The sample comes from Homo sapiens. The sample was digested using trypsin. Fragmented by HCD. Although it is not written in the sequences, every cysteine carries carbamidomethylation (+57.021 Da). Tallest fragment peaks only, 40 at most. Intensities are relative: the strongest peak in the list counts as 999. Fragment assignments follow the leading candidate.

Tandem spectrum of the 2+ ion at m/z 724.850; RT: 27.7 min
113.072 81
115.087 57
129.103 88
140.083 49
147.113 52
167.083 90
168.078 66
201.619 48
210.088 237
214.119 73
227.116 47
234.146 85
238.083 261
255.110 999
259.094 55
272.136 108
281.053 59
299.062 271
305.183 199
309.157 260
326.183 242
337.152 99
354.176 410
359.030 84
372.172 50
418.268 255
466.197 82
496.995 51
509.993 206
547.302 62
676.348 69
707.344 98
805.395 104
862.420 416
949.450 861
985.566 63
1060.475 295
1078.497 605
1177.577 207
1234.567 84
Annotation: 147.113 (y1+ +K); 234.146 (y2+ +S); 305.183 (y3+ +A); 418.268 (y4+ +L); 676.348 (y6+ +EE); 805.395 (y7+ +E); 862.420 (y8+ +G); 949.450 (y9+ +S); 1078.497 (y10+ +E); 272.136 (b2+ +R[Deamidated]N); 129.103 (y1-H2O+); 1060.475 (y10-H2O+); 255.110 (b2-NH3+); 354.176 (b3-NH3+); 214.119 (internal NV); 259.094 (internal EE)
Interpretation: R[Deamidated]NVESGEEELASK [near certain]
Calculated monoisotopic mass: 1447.6791 Da | Bonds covered: 10 of 12 | Taxon: Homo sapiens | Residues the ladder does not order: R1-N2